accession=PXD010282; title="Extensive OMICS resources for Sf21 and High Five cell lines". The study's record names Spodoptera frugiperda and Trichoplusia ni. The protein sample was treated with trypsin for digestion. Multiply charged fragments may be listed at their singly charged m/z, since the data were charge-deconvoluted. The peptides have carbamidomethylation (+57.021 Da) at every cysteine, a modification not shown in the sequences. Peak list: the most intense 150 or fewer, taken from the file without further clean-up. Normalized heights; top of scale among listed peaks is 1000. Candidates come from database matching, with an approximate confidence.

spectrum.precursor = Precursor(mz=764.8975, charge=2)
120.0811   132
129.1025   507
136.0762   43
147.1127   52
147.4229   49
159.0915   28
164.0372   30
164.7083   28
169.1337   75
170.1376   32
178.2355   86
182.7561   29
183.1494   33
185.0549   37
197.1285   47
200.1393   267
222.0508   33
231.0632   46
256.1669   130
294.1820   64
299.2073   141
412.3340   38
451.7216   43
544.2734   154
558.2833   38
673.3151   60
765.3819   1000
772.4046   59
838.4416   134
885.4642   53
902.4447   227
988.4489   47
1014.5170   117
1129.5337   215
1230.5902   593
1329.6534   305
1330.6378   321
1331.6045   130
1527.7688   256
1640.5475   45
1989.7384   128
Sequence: AKVTDEIVESYFK
Reliability: 0.99
PTMs: none
Elemental formula: C70H109N15O23
Theoretical neutral mass: 1527.7821 Da
Mass error: -1.1 ppm
Share of listed intensity explained: 46%
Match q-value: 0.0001
Organism: Trichoplusia ni
Observed mass: 1527.780 Da
Assigned peaks:
y10: 1230.59
y1-H2O: 129.10
y11: 1329.65
b2: 200.14
y9: 1129.53
y4: 544.27
b3: 299.21
imm F: 120.08
y8: 1014.52
y2: 294.18
y5: 673.32
y7: 885.46
y1: 147.11
imm Y: 136.08